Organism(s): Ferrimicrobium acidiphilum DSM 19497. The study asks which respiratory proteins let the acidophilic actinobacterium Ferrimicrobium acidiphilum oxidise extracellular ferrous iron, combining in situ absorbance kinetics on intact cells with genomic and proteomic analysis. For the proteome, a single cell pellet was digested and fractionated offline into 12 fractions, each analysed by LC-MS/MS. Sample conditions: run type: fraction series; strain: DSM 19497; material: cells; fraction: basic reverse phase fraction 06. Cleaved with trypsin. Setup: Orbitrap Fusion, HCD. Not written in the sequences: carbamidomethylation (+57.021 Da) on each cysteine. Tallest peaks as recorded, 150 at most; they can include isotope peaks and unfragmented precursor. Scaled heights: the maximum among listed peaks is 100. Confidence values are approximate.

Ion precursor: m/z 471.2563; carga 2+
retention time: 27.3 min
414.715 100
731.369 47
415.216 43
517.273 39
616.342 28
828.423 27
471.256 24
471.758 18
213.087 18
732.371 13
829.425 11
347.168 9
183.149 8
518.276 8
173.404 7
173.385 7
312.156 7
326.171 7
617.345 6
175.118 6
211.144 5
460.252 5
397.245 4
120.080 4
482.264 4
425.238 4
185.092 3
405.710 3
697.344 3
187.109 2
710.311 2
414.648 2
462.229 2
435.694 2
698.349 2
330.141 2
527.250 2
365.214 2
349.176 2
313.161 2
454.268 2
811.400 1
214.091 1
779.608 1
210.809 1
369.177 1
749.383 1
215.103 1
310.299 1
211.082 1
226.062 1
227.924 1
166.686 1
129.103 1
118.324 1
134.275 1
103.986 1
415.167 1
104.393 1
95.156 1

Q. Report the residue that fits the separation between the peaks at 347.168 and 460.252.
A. The interval measures 113.084 and matches leucine or isoleucine (L/I), residue mass 113.084.

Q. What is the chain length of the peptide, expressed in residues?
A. Number of residues: 9.

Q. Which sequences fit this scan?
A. LPDVGIGDR (99%)

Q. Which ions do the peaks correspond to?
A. y1 (175.118); y3 (347.168); y4 (460.252); y5 (517.273); y6 (616.342); y7 (731.369); y8 (828.423); y8++ (414.715); b2 (211.144); b3 (326.171); b4 (425.238); b5 (482.264); y3-NH3 (330.141); y8-NH3 (811.400); y8-H2O++ (405.710); b8-H2O (749.383); a2 (183.149); a4 (397.245); a5 (454.268); parent++ (471.256); int(PD-CO) (185.092); int(DV-CO) (187.109); int(PD) (213.087); int(DV) (215.103); int(PDV) (312.156); int(PDVG) (369.177); int(PD) M+1 (214.091); int(PDV) M+1 (313.161); y8++ M+1 (415.216); parent++ M+1 (471.758); y5 M+1 (518.276); y6 M+1 (617.345); y7 M+1 (732.371); y8 M+1 (829.425)

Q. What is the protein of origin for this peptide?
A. Sortase family protein (FEAC_29100, A0A0D8FPY8), residues 128 to 136.

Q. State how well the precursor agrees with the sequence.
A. From the calculated m/z, 471.2562, an error of +0.3 ppm follows.

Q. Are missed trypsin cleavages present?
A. No missed cleavages.

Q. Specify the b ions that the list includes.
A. b2, b3, b4 and b5.